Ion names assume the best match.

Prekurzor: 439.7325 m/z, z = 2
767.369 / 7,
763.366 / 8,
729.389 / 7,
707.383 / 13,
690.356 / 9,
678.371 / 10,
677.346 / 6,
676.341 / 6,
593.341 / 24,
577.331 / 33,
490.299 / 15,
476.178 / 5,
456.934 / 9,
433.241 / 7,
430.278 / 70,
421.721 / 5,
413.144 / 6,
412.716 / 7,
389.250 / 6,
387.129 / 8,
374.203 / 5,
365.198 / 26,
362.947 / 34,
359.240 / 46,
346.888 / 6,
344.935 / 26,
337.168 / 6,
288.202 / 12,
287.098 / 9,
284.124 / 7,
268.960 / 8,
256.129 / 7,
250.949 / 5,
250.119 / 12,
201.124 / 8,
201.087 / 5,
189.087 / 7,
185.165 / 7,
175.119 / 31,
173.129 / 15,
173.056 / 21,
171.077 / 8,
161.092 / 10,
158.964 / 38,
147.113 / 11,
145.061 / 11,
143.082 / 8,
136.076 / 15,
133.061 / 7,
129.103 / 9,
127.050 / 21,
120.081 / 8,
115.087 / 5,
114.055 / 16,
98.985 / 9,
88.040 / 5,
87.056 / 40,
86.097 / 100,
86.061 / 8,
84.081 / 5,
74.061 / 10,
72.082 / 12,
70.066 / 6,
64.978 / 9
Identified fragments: immonium T at 74.061, a1 at 86.061, immonium L/I at 86.097, b1 at 114.055, y1 at 175.119, b2 at 201.087, b3-H2O at 284.124, y2 at 288.202, y7-H2O++ at 374.203, y3 at 389.250, y4 at 490.299, y5 at 577.331, y6 at 678.371
Candidate sequences:
1. [+42.0106]-ASTSTTIR: confident, 99%
PTMs: acetylation on the N-terminus
Molecular formula: C35H63N11O15
Error: -0.1 ppm
Matched intensity: 28%
Precursor neutral mass: 877.450 Da

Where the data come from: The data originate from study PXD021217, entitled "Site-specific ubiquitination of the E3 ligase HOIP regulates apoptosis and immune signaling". In terms of species, the sample is from Homo sapiens. Recorded for this sample: strain: HEK293T; material: cells; extract: GST-linear TUBE pulldown, in-gel tryptic digest. The digest was prepared with trypsin. Spectra from Q Exactive, fragmentation method HCD.